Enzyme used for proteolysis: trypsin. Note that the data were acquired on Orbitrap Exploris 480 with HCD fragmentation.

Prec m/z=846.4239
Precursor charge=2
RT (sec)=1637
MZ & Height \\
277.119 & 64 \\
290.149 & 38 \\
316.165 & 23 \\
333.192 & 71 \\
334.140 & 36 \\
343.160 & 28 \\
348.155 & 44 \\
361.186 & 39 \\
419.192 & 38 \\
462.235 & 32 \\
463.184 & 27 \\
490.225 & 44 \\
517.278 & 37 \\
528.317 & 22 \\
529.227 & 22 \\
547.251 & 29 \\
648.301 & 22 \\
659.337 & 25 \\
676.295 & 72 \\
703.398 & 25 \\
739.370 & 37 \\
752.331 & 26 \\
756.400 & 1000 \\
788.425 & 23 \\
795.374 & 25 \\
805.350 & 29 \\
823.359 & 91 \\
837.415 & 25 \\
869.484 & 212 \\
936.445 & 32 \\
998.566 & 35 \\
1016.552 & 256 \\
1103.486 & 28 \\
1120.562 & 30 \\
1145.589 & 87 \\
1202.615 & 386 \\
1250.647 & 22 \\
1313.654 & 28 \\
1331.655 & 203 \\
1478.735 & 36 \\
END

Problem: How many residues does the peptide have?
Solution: Length: 16 residues.

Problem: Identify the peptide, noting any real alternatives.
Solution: {"AAAFEGEFIPAANIDR": "99%"}

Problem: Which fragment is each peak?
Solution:
mz,ion
756.400,y7
1202.615,y11
1016.552,y9
869.484,y8
1331.655,y12
823.359,b8
1145.589,y10
676.295,b7
333.192,a4
277.119,internal FE
490.225,b5
348.155,internal AFE
361.186,b4
419.192,internal AAFE
290.149,y2
517.278,y4
739.370,y7-NH3
1478.735,y13
334.140,internal FEG
462.235,a5
936.445,b9
805.350,b8-H2O
547.251,b6
343.160,internal NID
1313.654,y12-H2O
463.184,internal FEGE
659.337,y6
837.415,p-H2O++
648.301,a7

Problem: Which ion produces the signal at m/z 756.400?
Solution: The peak at m/z 756.400 is assigned to y7, which represents the last 7 residues (PAANIDR), charge 1+.

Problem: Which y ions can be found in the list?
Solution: y2, y4, y6, y7, y8, y9, y10, y11, y12 and y13.